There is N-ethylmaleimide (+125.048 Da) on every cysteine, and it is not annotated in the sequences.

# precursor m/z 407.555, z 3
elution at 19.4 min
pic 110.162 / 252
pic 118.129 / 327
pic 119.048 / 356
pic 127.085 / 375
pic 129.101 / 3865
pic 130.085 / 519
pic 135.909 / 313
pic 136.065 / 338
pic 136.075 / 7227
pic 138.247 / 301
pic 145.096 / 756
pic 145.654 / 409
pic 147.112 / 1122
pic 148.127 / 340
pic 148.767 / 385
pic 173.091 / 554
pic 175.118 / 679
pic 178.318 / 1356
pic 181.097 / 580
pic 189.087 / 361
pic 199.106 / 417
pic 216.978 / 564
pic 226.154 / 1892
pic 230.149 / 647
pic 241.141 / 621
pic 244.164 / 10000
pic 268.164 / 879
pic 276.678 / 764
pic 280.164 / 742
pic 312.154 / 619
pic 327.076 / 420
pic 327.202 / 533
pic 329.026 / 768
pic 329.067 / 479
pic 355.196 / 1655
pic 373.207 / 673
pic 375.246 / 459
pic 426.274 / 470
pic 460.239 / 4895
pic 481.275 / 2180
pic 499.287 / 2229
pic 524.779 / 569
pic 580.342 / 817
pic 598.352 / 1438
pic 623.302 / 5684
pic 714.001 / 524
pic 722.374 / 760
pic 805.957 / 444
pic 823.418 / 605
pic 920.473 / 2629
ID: ATKPTVYSEPK
ID confidence: secure, 99%
Theoretical neutral mass: 1219.6449 Da; Intensity explained: 81%; Observed mass: 1219.643 Da; Cleavage: one end was not made by the enzyme
Assigned peaks: {"y1-H2O": 129.101, "y1-NH3": 130.085, "Y immonium": 136.075, "a2": 145.096, "y1": 147.112, "b2": 173.091, "internal PT-H2O": 181.097, "internal PT": 199.106, "y2-H2O": 226.154, "internal TK": 230.149, "b5-H2O 2+": 241.141, "y2": 244.164, "y5 2+": 312.154, "internal TKP": 327.202, "y3-H2O": 355.196, "y3": 373.207, "y4": 460.239, "b5-H2O": 481.275, "b5": 499.287, "y9 2+": 524.779, "b6-H2O": 580.342, "b6": 598.352, "y5": 623.302, "y6": 722.374, "y7": 823.418, "y8": 920.473}

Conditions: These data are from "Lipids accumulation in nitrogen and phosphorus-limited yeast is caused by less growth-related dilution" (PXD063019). The study's record names Yarrowia lipolytica and Rhodotorula toruloides. Experimental condition: strain: IFO0880; material: cells; method: label-free data-dependent acquisition, Orbitrap Fusion Lumos. Protein digestion was performed with trypsin. The experiment used HCD for fragmentation.